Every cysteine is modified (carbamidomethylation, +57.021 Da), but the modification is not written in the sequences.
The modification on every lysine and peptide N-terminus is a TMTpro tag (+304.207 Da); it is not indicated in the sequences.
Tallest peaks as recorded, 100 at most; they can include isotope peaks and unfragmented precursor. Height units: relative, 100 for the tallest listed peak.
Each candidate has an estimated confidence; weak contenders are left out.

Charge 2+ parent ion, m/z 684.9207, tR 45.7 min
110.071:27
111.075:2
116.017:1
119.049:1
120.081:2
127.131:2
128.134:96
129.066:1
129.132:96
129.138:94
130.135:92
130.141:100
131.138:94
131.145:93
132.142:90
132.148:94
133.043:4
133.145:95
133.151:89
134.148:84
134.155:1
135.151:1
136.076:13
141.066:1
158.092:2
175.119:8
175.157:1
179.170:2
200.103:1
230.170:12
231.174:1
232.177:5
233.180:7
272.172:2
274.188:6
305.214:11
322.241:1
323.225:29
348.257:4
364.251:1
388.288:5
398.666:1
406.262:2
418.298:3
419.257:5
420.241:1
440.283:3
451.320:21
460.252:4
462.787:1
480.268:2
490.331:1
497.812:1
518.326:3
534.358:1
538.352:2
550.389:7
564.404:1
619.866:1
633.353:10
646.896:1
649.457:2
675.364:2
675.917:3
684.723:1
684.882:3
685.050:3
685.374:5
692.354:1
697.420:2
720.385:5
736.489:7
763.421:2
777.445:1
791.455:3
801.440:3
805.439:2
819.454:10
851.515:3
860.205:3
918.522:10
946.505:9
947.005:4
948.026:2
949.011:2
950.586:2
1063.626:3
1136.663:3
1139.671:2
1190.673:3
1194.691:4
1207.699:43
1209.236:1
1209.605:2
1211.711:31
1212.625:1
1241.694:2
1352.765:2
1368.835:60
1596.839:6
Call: NVDSVVK (high, 99%)
Bonds covered: 6 of 6
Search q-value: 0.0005
Neutral mass: 1367.827 Da
Ions assigned:
mz,ion
451.320,y1+
550.389,y2+
649.457,y3+
736.489,y4+
851.515,y5+
950.586,y6+
419.257,b1+
518.326,b2+
633.353,b3+
720.385,b4+
819.454,b5+
918.522,b6+
801.440,b5-H2O+
490.331,a2+
791.455,a5+
675.917,precursor-H2O++
1368.835,precursor+
305.214,cleaved tag
127.131,reporter
128.134,reporter
129.132,reporter
129.138,reporter
130.135,reporter
130.141,reporter
131.138,reporter
131.145,reporter
132.142,reporter
132.148,reporter
133.145,reporter
133.151,reporter
134.148,reporter
134.155,reporter
135.151,reporter

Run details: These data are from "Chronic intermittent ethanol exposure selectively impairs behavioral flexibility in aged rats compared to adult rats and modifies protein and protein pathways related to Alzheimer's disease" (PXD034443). The sample derives from Rattus norvegicus. Sample details: material: hippocampus; time: aged (70 weeks old at start); tmt mix: ethanol gavage and water gavage rats; fraction: 2. The peptides come from proteins digested with trypsin. Acquisition was done on Q Exactive HF.